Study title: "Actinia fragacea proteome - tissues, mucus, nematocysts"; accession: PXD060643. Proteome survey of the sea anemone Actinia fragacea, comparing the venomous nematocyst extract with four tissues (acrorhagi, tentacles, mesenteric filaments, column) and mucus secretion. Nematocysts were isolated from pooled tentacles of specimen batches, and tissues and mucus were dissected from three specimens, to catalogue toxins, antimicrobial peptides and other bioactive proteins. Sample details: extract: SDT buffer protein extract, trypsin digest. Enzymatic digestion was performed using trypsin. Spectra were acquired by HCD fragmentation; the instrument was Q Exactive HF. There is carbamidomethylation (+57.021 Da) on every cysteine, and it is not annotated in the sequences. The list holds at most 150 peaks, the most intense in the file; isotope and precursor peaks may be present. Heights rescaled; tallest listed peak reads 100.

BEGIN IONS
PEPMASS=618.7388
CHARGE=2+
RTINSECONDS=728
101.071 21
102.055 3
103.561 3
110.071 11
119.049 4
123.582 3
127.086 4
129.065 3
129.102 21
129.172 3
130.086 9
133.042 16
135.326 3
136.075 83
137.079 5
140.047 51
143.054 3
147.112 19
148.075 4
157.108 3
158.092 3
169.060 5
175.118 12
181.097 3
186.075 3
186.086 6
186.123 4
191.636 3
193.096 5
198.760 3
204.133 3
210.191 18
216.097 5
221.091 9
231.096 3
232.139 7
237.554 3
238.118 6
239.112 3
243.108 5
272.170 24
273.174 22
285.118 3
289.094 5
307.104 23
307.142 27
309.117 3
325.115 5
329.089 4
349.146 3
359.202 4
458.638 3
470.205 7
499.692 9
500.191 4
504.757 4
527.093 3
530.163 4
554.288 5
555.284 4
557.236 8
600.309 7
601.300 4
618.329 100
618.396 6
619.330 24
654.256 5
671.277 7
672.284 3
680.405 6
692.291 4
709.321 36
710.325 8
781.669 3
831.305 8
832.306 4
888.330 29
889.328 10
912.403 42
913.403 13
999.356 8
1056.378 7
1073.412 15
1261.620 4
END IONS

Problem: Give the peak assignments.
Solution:
mz,ion
101.071,imm(Q)
129.102,y1-H2O
130.086,y1-NH3
133.042,imm(C(cam))
136.075,imm(Y)
137.079,imm(Y) isotope
147.112,y1
193.096,a2
221.091,b2
243.108,internal-GQG
307.142,y2
349.146,b3
470.205,y3
499.692,y8-H2O(2+)
500.191,y8-H2O(2+) isotope
557.236,y4
654.256,y5-NH3
671.277,y5
672.284,y5 isotope
831.305,y6
832.306,y6 isotope
888.330,y7
889.328,y7 isotope
999.356,y8-NH3
1056.378,y9-NH3
1073.412,y9

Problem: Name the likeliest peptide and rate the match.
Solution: YGQGCNSYCK
Conf.: firm

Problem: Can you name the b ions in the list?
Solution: b2 and b3.

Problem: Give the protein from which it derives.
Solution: Fibropellin-1-like isoform X1 (LOC116303155, A0A6P8IN81, Actinia tenebrosa), residues 551 to 560.